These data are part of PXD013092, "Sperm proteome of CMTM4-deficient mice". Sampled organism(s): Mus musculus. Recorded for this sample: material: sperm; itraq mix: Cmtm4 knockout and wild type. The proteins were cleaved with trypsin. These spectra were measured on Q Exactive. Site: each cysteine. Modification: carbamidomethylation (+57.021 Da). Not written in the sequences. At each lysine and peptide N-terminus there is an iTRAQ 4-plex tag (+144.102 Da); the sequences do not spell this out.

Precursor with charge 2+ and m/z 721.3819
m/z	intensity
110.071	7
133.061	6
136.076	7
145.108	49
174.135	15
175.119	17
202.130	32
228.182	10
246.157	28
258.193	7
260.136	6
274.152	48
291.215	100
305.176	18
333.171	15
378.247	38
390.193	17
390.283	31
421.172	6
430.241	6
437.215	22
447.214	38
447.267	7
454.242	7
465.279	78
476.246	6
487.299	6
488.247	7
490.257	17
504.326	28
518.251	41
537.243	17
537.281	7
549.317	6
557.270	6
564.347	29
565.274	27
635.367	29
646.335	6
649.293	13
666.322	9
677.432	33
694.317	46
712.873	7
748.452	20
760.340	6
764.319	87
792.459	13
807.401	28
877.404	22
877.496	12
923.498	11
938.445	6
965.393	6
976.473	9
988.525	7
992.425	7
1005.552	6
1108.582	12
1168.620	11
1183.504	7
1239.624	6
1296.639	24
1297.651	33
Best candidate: EYQELMNVK
Probability: 0.99
Calculated mass: 1440.7526 Da
Error: -2.3 ppm
Intensity explained: 42%
Neutral mass: 1440.749 Da
Residues whose order the peaks leave open: none
Marked peaks:
- 136.08: Imm-Y
- 145.11: tag ion
- 246.16: a1
- 274.15: b1
- 291.22: y1
- 390.28: y2
- 421.17: int(YQE)
- 430.24: y6-H2O^2
- 437.22: b2
- 487.30: y3-NH3
- 504.33: y3
- 537.28: a3
- 565.27: b3
- 635.37: y4
- 666.32: a4
- 694.32: b4
- 712.87: precursor-NH3^2
- 748.45: y5
- 807.40: b5
- 877.50: y6
- 938.45: b6
- 988.53: y7-NH3
- 1005.55: y7
- 1168.62: y8
Further peaks fit a co-eluting peptide: GMGGAMDLVSSK [z=2] - b2 333.17, y2 378.25, b3 390.19, b4 447.21, y3 465.28, b5 518.25, y4 564.35, b6 649.29, y5 677.43, b7 764.32, y6 792.46, b8 877.40, y7 923.50, b9 976.47, y10 1108.58, y11 1239.62